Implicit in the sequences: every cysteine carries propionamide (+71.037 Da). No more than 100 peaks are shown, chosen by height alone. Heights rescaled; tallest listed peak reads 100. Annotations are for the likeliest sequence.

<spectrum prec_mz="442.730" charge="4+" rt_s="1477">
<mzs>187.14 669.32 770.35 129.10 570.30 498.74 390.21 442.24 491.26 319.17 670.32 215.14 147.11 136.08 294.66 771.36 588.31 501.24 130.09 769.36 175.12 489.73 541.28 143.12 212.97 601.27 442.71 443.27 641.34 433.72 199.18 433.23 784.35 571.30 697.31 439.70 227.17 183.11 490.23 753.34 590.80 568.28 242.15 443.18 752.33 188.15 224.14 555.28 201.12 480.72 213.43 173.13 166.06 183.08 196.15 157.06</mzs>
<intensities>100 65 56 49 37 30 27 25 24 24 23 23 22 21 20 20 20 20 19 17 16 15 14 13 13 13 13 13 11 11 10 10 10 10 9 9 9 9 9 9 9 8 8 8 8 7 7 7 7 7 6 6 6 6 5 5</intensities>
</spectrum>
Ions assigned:
175.12 → y1+
319.17 → y3+
390.21 → y4+
491.26 → y5+
588.31 → y6+
294.66 → y6++
498.74 → b8++
555.28 → b9++
590.80 → b10++
570.30 → y6-H2O+
641.34 → y7-H2O+
439.70 → b7-NH3++
489.73 → b8-H2O++
490.23 → b8-H2O++ iso1
571.30 → y6-H2O+ iso1
Peptide: KNNIHCNTIAPTAGSR
Probability: 90%
Runners-up: none in contention
Molecular formula: C72H122N26O24S | Monoisotopic mass: 1766.8846 Da | Neutral mass: 1766.891 Da | Stretches of unproven order: K1-T8, G14-S15

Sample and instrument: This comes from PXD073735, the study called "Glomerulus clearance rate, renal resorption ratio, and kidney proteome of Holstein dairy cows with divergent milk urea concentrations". The analysed material came from Bos taurus. Digestion was done with trypsin. The peptides were measured on Q Exactive HF.